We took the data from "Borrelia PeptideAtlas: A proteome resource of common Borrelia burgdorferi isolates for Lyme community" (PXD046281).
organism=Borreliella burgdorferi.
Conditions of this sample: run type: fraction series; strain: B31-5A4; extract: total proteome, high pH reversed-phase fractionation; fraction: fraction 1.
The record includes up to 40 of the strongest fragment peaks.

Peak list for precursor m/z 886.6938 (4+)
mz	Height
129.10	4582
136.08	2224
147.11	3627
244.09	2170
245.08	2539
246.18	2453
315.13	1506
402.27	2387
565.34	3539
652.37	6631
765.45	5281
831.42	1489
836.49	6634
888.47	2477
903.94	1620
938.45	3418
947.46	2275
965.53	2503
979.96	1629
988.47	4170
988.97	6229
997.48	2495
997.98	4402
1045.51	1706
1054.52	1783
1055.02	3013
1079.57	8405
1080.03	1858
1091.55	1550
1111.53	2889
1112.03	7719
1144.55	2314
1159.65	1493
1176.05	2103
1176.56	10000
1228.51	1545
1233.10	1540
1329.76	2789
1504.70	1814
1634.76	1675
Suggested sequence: not identified